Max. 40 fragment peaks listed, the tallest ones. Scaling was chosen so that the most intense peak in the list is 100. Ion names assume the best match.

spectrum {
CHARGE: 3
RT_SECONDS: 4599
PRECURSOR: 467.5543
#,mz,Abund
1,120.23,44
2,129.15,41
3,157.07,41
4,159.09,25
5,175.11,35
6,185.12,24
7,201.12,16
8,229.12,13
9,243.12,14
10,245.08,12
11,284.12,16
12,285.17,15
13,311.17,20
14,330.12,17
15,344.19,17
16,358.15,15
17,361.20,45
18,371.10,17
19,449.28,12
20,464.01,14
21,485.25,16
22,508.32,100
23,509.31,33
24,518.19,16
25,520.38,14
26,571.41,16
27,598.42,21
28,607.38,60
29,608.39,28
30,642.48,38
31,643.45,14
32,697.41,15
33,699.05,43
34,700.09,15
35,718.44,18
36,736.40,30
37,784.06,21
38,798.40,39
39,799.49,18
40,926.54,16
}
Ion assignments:
175.11 → y1
361.20 → y2
508.32 → y3
607.38 → y4
736.40 → y5
518.19 → b5
157.07 → y1-H2O
344.19 → y2-NH3
120.23 → imm F
159.09 → imm W
509.31 → y3 M+1
608.39 → y4 M+1
Peptide call: STEEAFEVFWR
Confidence: firm
Elemental formula: C65H89N15O20; Monoisotopic mass: 1399.6408 Da; Precursor error: +0.2 ppm; Explained intensity: 46%; Bond coverage: 6 of 10; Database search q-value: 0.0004; Precursor neutral mass: 1399.641 Da; Residues the ladder does not order: S1-A5

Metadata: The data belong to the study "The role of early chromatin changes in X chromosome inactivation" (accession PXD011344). Species of origin: Mus musculus. Digestion was done with trypsin. Recorded with HCD fragmentation (instrument: Orbitrap Fusion). Low-resolution MS/MS; allow 0.5 m/z on fragment masses.